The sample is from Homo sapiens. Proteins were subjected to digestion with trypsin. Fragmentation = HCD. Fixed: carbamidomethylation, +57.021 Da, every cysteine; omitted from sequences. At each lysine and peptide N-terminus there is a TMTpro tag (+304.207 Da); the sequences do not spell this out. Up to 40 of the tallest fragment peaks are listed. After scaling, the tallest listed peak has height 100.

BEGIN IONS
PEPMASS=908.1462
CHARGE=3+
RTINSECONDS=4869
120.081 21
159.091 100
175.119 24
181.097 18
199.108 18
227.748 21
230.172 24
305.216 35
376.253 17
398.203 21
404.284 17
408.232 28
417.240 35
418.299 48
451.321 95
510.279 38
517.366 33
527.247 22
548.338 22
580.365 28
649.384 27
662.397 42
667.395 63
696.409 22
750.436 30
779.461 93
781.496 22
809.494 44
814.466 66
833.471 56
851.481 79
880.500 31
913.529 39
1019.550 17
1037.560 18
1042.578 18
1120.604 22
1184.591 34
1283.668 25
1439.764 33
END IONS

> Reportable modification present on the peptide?
Yes, the peptide carries oxidation on M8.

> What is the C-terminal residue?
Lysine (K)

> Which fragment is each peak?
120.081 imm(F), 159.091 imm(W), 181.097 int(PT-H2O), 199.108 int(PT), 305.216 intact tag, 376.253 b1, 398.203 int(PTAQ), 451.321 y1, 527.247 int(PTAQE), 548.338 b3, 580.365 y2, 649.384 b4, 667.395 y3, 750.436 b5, 814.466 y4, 833.471 b6-H2O, 851.481 b6, 913.529 y5, 1019.550 b7-H2O, 1037.560 b7, 1042.578 y6, 1120.604 b8-CH4SO, 1184.591 b8, 1283.668 b9, 1439.764 y10

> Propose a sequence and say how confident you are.
ATATTTWM[+15.9949]VPTAQEVFSEK (prob. 99%)

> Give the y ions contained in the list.
y1, y2, y3, y4, y5, y6 and y10.

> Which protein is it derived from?
Isoform 2 of Lethal(3)malignant brain tumor-like protein 3 (L3MBTL3, Q96JM7-2), residues 58 to 76.

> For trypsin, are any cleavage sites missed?
No missed cleavages.

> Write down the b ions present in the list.
b1, b3, b4, b5, b6, b7, b8 and b9.